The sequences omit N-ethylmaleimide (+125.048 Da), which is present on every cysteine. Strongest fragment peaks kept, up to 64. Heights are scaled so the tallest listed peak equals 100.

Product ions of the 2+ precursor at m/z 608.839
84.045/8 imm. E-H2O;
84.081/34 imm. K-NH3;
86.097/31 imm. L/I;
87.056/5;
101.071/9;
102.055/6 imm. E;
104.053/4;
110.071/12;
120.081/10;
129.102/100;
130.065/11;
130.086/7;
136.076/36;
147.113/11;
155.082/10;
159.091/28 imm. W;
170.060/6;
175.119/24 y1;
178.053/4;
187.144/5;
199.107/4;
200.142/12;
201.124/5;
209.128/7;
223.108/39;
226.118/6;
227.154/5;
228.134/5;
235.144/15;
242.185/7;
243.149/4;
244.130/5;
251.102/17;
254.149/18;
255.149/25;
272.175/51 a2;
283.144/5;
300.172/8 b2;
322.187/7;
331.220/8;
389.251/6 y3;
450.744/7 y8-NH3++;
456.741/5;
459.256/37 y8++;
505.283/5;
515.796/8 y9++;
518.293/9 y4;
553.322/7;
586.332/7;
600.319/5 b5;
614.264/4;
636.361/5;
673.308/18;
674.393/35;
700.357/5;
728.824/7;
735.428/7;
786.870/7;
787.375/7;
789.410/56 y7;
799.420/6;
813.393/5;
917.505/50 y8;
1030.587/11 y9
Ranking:
* WLKDGVELTR	99%
Modifications: none; Intensity explained: 41%; Bond coverage: 7 of 9; Protein match: Myosin-binding protein C, cardiac-type (Mybpc3, P56741); Protein positions: 486-495; Protein's organism: Rattus norvegicus; Residues the ladder does not order: D4-G5, L8-T9
Probable second peptide in the scan: KAPGVMDNPLVM[Oxidation]HQLR (3+), giving y4 = 553.32 | y5 = 700.36 | y6 = 799.42 | b8 = 813.39

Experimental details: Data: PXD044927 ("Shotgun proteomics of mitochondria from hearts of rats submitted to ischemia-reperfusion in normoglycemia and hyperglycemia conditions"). Origin (species): Rattus norvegicus. Sample conditions: material: cardiac mitochondria; treatment: ex vivo ischemia-reperfusion; medium: hyperglycemic Krebs-Henseleit buffer. Protein cleavage by trypsin. The instrument used was Q Exactive HF.